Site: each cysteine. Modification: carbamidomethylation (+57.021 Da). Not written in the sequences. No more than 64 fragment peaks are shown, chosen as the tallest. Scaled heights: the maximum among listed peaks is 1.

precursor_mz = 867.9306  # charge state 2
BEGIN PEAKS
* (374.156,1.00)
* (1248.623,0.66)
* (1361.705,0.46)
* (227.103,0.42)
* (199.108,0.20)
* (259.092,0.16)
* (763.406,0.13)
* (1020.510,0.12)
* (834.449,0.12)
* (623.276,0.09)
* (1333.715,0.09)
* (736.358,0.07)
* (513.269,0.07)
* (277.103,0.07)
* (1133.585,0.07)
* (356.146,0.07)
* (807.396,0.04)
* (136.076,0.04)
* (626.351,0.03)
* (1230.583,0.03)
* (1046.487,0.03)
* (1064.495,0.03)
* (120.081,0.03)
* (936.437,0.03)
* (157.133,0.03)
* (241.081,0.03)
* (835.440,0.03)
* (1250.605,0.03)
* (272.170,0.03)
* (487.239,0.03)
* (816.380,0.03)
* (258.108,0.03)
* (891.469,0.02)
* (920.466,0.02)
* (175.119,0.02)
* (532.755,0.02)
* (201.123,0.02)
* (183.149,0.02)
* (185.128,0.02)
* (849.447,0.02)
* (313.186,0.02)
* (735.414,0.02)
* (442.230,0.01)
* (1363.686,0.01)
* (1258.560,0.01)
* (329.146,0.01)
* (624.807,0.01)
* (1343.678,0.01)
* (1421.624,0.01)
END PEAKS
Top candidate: AIQEAIHAGEIDIPEE
Reliability: 99%
Modified residues: none
Elemental formula: C75H119N19O28
Theoretical neutral mass: 1733.8472 Da
Mass error: -0.3 ppm
Bonds covered: 13 of 15
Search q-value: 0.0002
Protein: 60S ribosomal protein L12 (SMACR_04007, A0A8S8ZKE5)
Position in protein: 150-165
Species: Sordaria macrospora
Residues whose order the peaks leave open: A1-I2
Annotated peaks: 277.103 is y2; 374.156 is y3; 487.239 is y4; 185.128 is b2; 313.186 is b3; 442.230 is b4; 513.269 is b5; 626.351 is b6; 763.406 is b7; 834.449 is b8; 891.469 is b9; 1020.510 is b10; 1133.585 is b11; 1248.623 is b12; 624.807 is b12^2+; 1361.705 is b13; 259.092 is y2-H2O; 356.146 is y3-H2O; 157.133 is a2; 735.414 is a7; 1333.715 is a13; 199.108 is PE-CO internal; 227.103 is PE internal; 258.108 is QE internal; 329.146 is QEA internal

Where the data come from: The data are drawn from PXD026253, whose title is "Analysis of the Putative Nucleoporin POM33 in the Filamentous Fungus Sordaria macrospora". Taxon: Sordaria macrospora. Sample conditions: material: mycelium; medium: biomalt maize medium (BMM), liquid; time: 3 days growth; extract: anti-TagRFP-T pulldown, in-gel tryptic digest. Peptides were produced with trypsin as the protease. Source instrument: Q Exactive HF. Processing: isotope clusters collapsed and converted to charge 1; other peaks left as measured.